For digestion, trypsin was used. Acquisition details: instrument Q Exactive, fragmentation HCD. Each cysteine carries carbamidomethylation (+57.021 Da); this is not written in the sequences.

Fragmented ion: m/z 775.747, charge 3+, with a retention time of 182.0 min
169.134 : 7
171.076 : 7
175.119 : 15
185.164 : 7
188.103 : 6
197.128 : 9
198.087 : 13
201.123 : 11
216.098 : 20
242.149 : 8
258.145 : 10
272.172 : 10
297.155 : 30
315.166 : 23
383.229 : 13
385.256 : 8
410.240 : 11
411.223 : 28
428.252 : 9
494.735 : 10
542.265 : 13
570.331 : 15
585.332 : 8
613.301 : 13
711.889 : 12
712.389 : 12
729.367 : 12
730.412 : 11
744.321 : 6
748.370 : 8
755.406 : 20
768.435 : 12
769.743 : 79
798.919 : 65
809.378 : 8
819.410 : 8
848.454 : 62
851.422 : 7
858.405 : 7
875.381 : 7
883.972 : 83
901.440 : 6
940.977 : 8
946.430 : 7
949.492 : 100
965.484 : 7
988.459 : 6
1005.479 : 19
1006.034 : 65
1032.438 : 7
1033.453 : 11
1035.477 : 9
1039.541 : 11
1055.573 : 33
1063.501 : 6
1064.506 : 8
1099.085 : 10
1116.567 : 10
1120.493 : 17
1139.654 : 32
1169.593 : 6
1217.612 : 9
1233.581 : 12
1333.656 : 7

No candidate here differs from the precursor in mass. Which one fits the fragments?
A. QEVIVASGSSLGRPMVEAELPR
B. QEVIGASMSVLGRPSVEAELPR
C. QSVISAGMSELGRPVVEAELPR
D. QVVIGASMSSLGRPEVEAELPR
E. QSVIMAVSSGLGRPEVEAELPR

QSVIMAVSSGLGRPEVEAELPR, candidate E. Count the b and y ions that match: 5 for A, 5 for B, 11 for C, 6 for D and 17 for E.

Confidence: 99%
Peak annotations: {"175.119": "y1", "188.103": "a2", "198.087": "b2-H2O", "216.098": "b2", "258.145": "AVS internal", "272.172": "y2", "297.155": "b3-H2O", "315.166": "b3", "385.256": "y3", "410.240": "b4-H2O", "411.223": "b4-NH3", "428.252": "b4", "542.265": "b5-NH3", "585.332": "y5", "613.301": "b6-NH3", "711.889": "y13 2+", "712.389": "y13 2+ isotope", "755.406": "y14 2+", "769.743": "p-H2O 3+", "798.919": "y15 2+", "848.454": "y16 2+", "883.972": "y17 2+", "940.977": "y18-NH3 2+", "949.492": "y18 2+", "1006.034": "y19 2+", "1039.541": "y9", "1055.573": "y20 2+", "1099.085": "y21 2+"}